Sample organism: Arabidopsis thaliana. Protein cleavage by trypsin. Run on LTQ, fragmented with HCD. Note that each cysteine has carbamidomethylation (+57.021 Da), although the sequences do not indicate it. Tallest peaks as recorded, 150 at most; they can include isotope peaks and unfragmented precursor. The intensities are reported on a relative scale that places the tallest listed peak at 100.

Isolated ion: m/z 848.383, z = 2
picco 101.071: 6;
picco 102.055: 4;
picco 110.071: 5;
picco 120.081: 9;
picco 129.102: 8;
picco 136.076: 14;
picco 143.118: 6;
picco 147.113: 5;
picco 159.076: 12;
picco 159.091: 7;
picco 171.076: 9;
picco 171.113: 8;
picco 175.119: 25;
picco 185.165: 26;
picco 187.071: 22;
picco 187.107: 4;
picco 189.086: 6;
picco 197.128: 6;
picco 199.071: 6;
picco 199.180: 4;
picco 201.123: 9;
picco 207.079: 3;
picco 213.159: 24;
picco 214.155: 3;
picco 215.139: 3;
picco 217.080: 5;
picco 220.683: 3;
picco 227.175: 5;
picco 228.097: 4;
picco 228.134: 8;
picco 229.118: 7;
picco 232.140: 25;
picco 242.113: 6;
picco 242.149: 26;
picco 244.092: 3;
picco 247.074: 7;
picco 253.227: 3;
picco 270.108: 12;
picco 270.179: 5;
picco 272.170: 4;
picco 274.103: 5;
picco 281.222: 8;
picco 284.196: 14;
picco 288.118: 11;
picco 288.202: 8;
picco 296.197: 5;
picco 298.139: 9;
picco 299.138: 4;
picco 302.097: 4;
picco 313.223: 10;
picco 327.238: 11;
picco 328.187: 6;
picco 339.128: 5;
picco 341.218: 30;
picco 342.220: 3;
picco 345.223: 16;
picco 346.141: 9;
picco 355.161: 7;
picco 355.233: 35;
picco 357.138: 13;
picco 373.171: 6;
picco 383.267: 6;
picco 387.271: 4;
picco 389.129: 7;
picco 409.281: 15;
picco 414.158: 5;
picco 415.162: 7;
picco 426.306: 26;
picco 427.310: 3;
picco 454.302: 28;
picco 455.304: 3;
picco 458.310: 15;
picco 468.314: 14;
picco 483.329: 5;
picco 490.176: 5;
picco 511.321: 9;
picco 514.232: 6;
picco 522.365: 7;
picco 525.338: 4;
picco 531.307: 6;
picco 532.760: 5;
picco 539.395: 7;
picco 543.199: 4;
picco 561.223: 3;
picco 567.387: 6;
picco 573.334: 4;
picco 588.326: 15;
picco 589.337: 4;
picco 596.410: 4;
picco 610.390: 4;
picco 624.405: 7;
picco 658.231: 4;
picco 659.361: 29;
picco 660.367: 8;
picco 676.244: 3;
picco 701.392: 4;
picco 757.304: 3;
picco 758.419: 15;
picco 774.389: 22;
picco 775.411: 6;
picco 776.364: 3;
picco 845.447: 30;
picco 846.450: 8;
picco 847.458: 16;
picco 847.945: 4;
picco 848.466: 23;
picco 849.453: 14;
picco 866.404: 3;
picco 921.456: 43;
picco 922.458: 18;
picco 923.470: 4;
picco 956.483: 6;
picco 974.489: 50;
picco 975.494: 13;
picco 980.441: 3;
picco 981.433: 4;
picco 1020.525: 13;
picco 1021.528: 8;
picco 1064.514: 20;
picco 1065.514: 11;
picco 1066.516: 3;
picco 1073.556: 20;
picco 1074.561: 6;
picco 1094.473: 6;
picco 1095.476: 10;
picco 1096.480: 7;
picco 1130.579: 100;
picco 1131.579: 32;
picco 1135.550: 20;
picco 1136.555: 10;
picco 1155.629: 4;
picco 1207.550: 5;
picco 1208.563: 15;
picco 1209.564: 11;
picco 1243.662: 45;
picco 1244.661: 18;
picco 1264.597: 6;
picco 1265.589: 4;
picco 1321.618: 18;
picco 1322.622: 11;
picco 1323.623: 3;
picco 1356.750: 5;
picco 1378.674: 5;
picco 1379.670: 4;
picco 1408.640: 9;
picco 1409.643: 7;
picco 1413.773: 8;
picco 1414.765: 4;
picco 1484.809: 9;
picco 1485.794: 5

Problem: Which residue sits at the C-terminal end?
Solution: Arginine, symbol R.

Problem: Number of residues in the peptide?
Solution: The peptide is 16 residues long.

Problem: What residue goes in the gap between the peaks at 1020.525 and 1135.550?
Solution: The residue mass of aspartate (D) is 115.027, which matches the gap of 115.025.

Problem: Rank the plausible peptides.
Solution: DATSGEDVFDAGWIGR, probability 99%

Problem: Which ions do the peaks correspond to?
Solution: 102.055 = E immonium, 120.081 = F immonium, 159.076 = a2+, 159.091 = W immonium, 175.119 = y1+, 187.071 = b2+, 232.140 = y2+, 244.092 = internal DAG, 270.108 = b3-H2O+, 274.103 = internal SGE, 288.118 = b3+, 302.097 = internal GED, 345.223 = y3+, 357.138 = b4-H2O+, 389.129 = internal SGED, 414.158 = b5-H2O+, 531.307 = y4+, 543.199 = b6-H2O+, 588.326 = y5+, 658.231 = b7-H2O+, 659.361 = y6+, 660.367 = y6+ isotope, 676.244 = b7+, 757.304 = b8-H2O+, 774.389 = y7+, 921.456 = y8+, 922.458 = y8+ isotope, 923.470 = y8+ 2nd isotope, 1020.525 = y9+, 1021.528 = y9+ isotope, 1135.550 = y10+, 1136.555 = y10+ isotope, 1264.597 = y11+, 1321.618 = y12+, 1322.622 = y12+ isotope, 1323.623 = y12+ 2nd isotope, 1408.640 = y13+, 1409.643 = y13+ isotope
Another precursor seems to contribute: LVAGLLGVESGQDAVIR (2+, m/z 848.98): 213.159 = b2+, 284.196 = b3+, 288.202 = y2+, 341.218 = b4+, 387.271 = y3+, 454.302 = b5+, 458.310 = y4+, 567.387 = b6+, 573.334 = y5+, 624.405 = b7+, 701.392 = y6+, 758.419 = y7+, 845.447 = y8+, 974.489 = y9+, 1073.556 = y10+, 1130.579 = y11+, 1243.662 = y12+, 1356.750 = y13+, 1413.773 = y14+, 1484.809 = y15+